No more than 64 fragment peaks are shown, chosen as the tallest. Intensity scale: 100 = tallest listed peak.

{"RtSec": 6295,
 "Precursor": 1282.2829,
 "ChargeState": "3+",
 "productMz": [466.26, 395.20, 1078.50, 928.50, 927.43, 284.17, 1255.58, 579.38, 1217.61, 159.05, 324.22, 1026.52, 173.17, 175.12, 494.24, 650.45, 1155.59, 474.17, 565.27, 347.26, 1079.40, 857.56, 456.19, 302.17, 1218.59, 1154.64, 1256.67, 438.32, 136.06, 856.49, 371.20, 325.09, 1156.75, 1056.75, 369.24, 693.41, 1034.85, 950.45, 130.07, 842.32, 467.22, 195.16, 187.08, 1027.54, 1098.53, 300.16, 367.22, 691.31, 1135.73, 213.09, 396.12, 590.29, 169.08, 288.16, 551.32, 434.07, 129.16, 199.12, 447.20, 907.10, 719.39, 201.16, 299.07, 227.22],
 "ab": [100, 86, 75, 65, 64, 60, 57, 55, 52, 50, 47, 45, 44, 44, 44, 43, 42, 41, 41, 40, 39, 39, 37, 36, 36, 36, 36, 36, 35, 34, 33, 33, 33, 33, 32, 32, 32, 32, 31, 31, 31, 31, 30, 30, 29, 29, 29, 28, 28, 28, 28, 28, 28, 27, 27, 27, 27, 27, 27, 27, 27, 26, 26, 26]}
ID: TADGEPEGGWTPHEILPPEAALASYTGAVAYQAFAEK
Certainty: very likely, 90%
Modifications: none
Precursor error: +0.0 ppm
Bonds covered: 13 of 36
Protein match: Amidohydrolase family protein (MSMEG_0445, A0QPM0)
Organism: Mycolicibacterium smegmatis
Fragment annotation:
* 1078.50 = b21++ or y21++
* 927.43 = y8+
* 1255.58 = y12+
* 159.05 = imm. W
* 1026.52 = y9+
* 173.17 = b2+
* 494.24 = y4+
* 474.17 = b5+
* 565.27 = y5+
* 347.26 = y3+
* 456.19 = b5-H2O+
* 1154.64 = y11+
* 1256.67 = y12+ isotope
* 136.06 = imm. Y
* 856.49 = y7+
* 693.41 = y6+
* 1027.54 = y9+ isotope
* 288.16 = b3+
* 551.32 = b11++
* 129.16 = y1-H2O+

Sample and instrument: This sample is of Mycolicibacterium smegmatis origin. The sample: material: whole cells; medium: Middlebrook 7H9; time: mid-exponential phase (OD600 0.8); genotype: wild type. The protease here was trypsin. Note that the instrument was Orbitrap Fusion. Fragment masses are of low resolution, good to about 0.5 m/z.